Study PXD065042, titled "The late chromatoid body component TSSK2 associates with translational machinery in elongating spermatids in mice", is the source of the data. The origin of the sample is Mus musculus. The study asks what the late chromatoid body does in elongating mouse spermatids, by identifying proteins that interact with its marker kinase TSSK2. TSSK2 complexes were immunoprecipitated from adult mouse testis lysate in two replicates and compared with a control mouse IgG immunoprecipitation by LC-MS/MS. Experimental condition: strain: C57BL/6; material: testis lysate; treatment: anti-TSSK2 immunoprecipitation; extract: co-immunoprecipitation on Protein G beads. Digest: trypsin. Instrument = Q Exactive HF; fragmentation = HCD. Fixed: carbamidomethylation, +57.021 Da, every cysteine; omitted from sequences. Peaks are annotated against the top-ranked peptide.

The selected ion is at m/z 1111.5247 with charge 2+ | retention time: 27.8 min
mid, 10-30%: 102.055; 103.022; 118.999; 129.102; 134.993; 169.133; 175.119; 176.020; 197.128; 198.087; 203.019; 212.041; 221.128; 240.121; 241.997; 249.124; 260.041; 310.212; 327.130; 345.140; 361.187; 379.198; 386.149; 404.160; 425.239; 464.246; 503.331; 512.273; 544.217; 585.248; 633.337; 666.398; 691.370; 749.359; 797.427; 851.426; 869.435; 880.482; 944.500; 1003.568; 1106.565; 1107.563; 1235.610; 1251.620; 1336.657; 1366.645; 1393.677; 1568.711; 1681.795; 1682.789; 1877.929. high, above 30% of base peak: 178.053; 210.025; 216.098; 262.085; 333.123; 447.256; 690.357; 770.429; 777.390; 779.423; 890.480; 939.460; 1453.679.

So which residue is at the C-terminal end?
R (arginine).

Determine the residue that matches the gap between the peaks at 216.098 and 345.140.
The gap is 129.042, which matches glutamate (E), residue mass 129.043.

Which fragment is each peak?
m/z 102.055: Imm-E
m/z 175.119: y1
m/z 198.087: b2-H2O
m/z 216.098: b2
m/z 310.212: PVL internal
m/z 327.130: b3-H2O
m/z 345.140: b3
m/z 361.187: YSK-H2O internal
m/z 379.198: YSK internal
m/z 425.239: PVLD internal
m/z 503.331: y4
m/z 512.273: PVLDS internal
m/z 666.398: y5
m/z 779.423: y6-H2O
m/z 797.427: y6
m/z 939.460: y16 2+
m/z 944.500: y7
m/z 1107.563: y8
m/z 1251.620: y10
m/z 1366.645: y11
m/z 1453.679: y12
m/z 1568.711: y13
m/z 1681.795: y14
m/z 1682.789: y14 iso1
m/z 1877.929: y16

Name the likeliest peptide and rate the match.
NTEPVLDSDGSYFMYSKLR (99%)